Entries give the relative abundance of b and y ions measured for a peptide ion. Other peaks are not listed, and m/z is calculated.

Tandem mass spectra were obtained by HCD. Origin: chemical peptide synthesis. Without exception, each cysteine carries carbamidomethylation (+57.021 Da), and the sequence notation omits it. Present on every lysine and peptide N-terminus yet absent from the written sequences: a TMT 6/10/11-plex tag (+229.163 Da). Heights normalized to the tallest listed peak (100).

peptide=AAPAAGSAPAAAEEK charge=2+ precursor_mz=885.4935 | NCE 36
<pre>
301.207;65 (b1)
372.244;100 (b2)
376.276;29 (y1)
469.297;4 (b3)
472.766;3 (y7^2)
505.318;19 (y2)
540.334;16 (b4)
611.371;13 (b5)
634.361;10 (y3)
668.393;6 (b6)
699.875;4 (y13^2)
705.398;11 (y4)
735.393;2 (y14^2)
755.425;13 (b7)
776.435;9 (y5)
826.462;15 (b8)
847.472;3 (y6)
944.525;36 (y7)
994.552;3 (b10)
1015.562;7 (y8)
1065.589;3 (b11)
1102.594;4 (y9)
1136.626;2 (b12)
1159.616;9 (y10)
1230.653;4 (y11)
1265.669;2 (b13)
1301.690;2 (y12)
1394.711;1 (b14)
1398.743;10 (y13)
1469.780;1 (y14)
</pre>

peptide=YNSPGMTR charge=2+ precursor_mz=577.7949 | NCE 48
<pre>
175.119;89 (y1)
276.167;12 (y2)
407.207;3 (y3)
464.229;6 (y4)
507.276;100 (b2)
561.281;18 (y5)
594.308;56 (b3)
648.313;5 (y6)
691.361;3 (b4)
748.383;17 (b5)
762.356;5 (y7)
</pre>

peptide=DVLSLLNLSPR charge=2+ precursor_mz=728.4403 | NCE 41
<pre>
175.119;20 (y1)
272.172;31 (y2)
345.197;100 (b1)
359.204;13 (y3)
444.266;45 (b2)
472.288;9 (y4)
556.345;2 (y10^2)
557.350;37 (b3)
586.331;11 (y5)
644.382;67 (b4)
699.415;11 (y6)
757.466;67 (b5)
812.499;9 (y7)
870.550;40 (b6)
899.531;26 (y8)
984.593;38 (b7)
1012.615;28 (y9)
1097.677;4 (b8)
1111.683;44 (y10)
1184.709;3 (b9)
</pre>

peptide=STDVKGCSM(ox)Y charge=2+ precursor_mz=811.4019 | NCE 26
<pre>
317.202;12 (b1)
416.149;4 (y3)
418.250;8 (b2)
495.305;29 (b5^2)
523.816;5 (b6^2)
533.277;100 (b3)
603.831;25 (b7^2)
632.345;16 (b4)
647.347;32 (b8^2)
720.865;70 (b9^2)
990.459;13 (y6)
1046.625;4 (b6)
1089.527;60 (y7)
1204.554;7 (y8)
1206.655;4 (b7)
1305.602;8 (y9)
</pre>

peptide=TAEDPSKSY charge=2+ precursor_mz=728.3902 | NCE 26
<pre>
331.218;8 (b1)
402.255;5 (b2)
531.298;9 (b3)
594.337;15 (b7^2)
626.371;2 (y3)
637.853;16 (b8^2)
646.325;100 (b4)
713.403;3 (y4)
810.456;81 (y5)
925.483;7 (y6)
1054.525;3 (y7)
1125.562;6 (y8)
</pre>

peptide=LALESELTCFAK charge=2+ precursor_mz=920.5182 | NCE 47
<pre>
343.254;100 (b1)
376.276;34 (y1)
414.291;92 (b2)
447.313;18 (y2)
527.375;28 (b3)
594.381;9 (y3)
656.418;26 (b4)
743.450;13 (b5)
754.412;6 (y4)
855.460;4 (y5)
872.493;15 (b6)
968.544;1 (y6)
985.577;3 (b7)
1086.624;1 (b8)
</pre>

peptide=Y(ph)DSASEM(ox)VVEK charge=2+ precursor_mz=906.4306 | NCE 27
<pre>
376.276;73 (y1)
473.200;14 (b1)
505.318;54 (y2)
588.227;100 (b2)
604.387;29 (y3)
675.259;7 (b3)
703.455;14 (y4)
746.296;18 (b4)
833.328;8 (b5)
850.491;16 (y5)
962.371;21 (b6)
979.533;6 (y6)
1066.565;11 (y7)
1109.406;8 (b7)
1137.602;7 (y8)
1208.474;12 (b8)
1224.634;41 (y9)
1307.543;18 (b9)
1339.661;6 (y10)
1436.585;20 (b10)
</pre>

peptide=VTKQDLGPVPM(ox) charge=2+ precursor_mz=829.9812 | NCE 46
<pre>
166.053;39 (y1)
263.106;72 (y2)
329.239;16 (b1)
430.286;8 (b2)
515.818;100 (b5^2)
572.361;11 (b6^2)
600.871;23 (b7^2)
649.398;4 (b8^2)
787.544;4 (b3)
915.603;3 (b4)
1030.630;15 (b5)
1143.714;2 (b6)
1200.735;3 (b7)
</pre>

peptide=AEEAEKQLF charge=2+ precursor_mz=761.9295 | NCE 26
<pre>
301.207;9 (b1)
430.250;13 (b2)
558.819;17 (b6^2)
559.292;19 (b3)
622.848;53 (b7^2)
630.330;6 (b4)
679.390;100 (b8^2)
759.372;19 (b5)
764.487;20 (y4)
893.529;5 (y5)
964.567;16 (y6)
1093.609;11 (y7)
1116.630;3 (b6)
1222.652;10 (y8)
</pre>

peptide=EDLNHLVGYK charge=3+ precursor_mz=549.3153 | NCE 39
<pre>
359.213;2 (b1)
376.276;18 (y1)
419.716;51 (b5^2)
474.240;16 (b2)
476.258;6 (b6^2)
525.793;1 (b7^2)
539.339;9 (y2)
554.303;2 (b8^2)
587.324;13 (b3)
596.361;54 (y3)
695.429;56 (y4)
701.367;100 (b4)
808.513;8 (y5)
838.426;10 (b5)
</pre>

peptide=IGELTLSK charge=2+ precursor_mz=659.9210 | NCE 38
<pre>
343.254;97 (b1)
376.276;64 (y1)
400.276;34 (b2)
463.308;82 (y2)
529.318;100 (b3)
576.392;40 (y3)
642.402;44 (b4)
677.440;49 (y4)
743.450;40 (b5)
790.524;28 (y5)
856.534;21 (b6)
919.566;8 (y6)
943.566;11 (b7)
976.588;52 (y7)
</pre>